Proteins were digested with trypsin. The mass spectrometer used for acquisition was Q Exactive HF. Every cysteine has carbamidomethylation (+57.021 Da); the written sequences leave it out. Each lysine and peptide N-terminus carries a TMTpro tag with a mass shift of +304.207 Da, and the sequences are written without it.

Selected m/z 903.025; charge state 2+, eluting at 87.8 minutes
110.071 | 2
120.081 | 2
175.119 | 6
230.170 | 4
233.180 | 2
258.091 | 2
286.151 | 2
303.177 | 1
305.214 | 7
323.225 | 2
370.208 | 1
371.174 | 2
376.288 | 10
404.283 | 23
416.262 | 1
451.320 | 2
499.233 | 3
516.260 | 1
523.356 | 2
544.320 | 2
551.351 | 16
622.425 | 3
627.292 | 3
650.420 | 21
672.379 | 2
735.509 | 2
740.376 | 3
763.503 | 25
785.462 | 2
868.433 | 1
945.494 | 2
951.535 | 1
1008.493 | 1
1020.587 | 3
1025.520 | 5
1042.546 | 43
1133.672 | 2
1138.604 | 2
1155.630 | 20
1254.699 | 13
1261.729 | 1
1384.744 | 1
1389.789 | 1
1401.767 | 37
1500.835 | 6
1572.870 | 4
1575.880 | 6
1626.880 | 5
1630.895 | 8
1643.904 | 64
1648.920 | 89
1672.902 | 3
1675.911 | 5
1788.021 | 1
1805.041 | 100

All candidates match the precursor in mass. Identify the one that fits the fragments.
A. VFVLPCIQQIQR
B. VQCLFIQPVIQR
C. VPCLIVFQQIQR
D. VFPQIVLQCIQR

Choose A, VFVLPCIQQIQR.

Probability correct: 99%
Peak identities: imm(F) = 120.081; y1 = 175.119; int. PC = 258.091; y2-NH3 = 286.151; y2 = 303.177; intact tag = 305.214; int. IQQ = 370.208; int. LPC = 371.174; a1 = 376.288; b1 = 404.283; y3 = 416.262; int. PCIQ = 499.233; a2 = 523.356; y4 = 544.320; b2 = 551.351; a3 = 622.425; int. PCIQQ = 627.292; b3 = 650.420; y5 = 672.379; a4 = 735.509; int. PCIQQI = 740.376; b4 = 763.503; y6 = 785.462; y7 = 945.494; b6 = 1020.587; y8-NH3 = 1025.520; y8 = 1042.546; b7 = 1133.672; y9-NH3 = 1138.604; y9 = 1155.630; y10 = 1254.699; b8 = 1261.729; y11-NH3 = 1384.744; b9 = 1389.789; y11 = 1401.767; p = 1805.041